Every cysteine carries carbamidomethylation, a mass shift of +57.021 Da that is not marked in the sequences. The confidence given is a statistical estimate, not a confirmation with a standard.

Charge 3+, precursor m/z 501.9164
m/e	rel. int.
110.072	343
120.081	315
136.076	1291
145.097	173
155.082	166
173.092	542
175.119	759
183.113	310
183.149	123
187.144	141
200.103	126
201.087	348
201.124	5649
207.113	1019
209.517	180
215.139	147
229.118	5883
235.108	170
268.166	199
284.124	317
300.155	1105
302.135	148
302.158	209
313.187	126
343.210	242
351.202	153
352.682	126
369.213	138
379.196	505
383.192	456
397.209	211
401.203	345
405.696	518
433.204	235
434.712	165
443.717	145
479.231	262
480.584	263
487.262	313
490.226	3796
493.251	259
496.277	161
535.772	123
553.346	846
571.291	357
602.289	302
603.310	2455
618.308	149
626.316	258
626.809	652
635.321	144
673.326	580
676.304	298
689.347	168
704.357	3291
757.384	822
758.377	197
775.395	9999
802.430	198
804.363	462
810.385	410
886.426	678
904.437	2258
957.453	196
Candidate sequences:
* AYQALFHADSQPR	0.99
Molecular formula: C67H98N20O20 | Theoretical neutral mass: 1502.7266 Da | Error: +0.5 ppm | Matched intensity: 15% | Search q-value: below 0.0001 | Neutral mass: 1502.727 Da | Stretches of unproven order: A1-Y2, S10-P12
Ions assigned: 175.119 -> y1, 487.262 -> y4, 602.289 -> y5, 673.326 -> y6, 810.385 -> y7, 405.696 -> y7^2, 957.453 -> y8, 479.231 -> y8^2, 535.772 -> y9^2, 571.291 -> y10^2, 635.321 -> y11^2, 235.108 -> b2, 626.316 -> y11-H2O^2, 626.809 -> y11-NH3^2, 207.113 -> a2, 110.072 -> immonium H, 120.081 -> immonium F, 136.076 -> immonium Y

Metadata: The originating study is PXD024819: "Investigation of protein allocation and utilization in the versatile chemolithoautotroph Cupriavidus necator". Species of origin: Cupriavidus necator H16. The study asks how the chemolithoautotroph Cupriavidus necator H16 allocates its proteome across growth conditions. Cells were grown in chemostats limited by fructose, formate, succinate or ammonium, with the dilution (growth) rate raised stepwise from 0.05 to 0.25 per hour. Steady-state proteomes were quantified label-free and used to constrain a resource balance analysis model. enzyme=trypsin. Spectra were acquired by HCD fragmentation; the instrument was Q Exactive HF.